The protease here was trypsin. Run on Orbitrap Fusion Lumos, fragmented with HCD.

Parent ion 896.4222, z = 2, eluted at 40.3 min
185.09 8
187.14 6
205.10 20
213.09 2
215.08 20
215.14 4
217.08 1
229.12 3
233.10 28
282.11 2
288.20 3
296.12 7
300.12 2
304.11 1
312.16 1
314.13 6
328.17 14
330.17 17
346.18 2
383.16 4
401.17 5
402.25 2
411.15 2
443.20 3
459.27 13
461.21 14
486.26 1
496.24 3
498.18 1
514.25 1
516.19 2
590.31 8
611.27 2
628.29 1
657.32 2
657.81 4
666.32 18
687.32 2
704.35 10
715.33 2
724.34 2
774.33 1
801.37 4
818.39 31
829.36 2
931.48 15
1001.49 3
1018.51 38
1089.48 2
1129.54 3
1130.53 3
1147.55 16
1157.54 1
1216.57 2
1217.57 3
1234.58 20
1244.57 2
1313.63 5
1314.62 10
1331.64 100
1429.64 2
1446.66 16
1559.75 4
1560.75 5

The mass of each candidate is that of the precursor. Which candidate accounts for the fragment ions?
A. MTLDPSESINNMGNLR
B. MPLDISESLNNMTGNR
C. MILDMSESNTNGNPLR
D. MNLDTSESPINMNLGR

A (MTLDPSESINNMGNLR).

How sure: very strong
Peak labels:
mz,ion
288.20,y2
402.25,y3
459.27,y4
590.31,y5
704.35,y6
818.39,y7
931.48,y8
1018.51,y9
1147.55,y10
1234.58,y11
1331.64,y12
666.32,y12(2+)
1446.66,y13
1559.75,y14
233.10,b2
346.18,b3
461.21,b4
774.33,b7
687.32,y6-NH3
801.37,y7-NH3
1001.49,y9-NH3
1129.54,y10-H2O
1130.53,y10-NH3
1216.57,y11-H2O
1217.57,y11-NH3
1313.63,y12-H2O
1314.62,y12-NH3
657.32,y12-H2O(2+)
657.81,y12-NH3(2+)
1429.64,y13-NH3
715.33,y13-NH3(2+)
215.08,b2-H2O
328.17,b3-H2O
443.20,b4-H2O
205.10,a2
185.09,int(PS)
187.14,int(TL-CO)
213.09,int(DP)
215.14,int(TL)
217.08,int(SE)
229.12,int(LD)
282.11,int(DPS-H2O)
296.12,int(PSE-H2O)
300.12,int(DPS)
304.11,int(SES)
312.16,int(TLD-H2O)
314.13,int(PSE)
330.17,int(TLD)
401.17,int(PSES)
514.25,int(PSESI)
628.29,int(PSESIN)
1560.75,y14 13C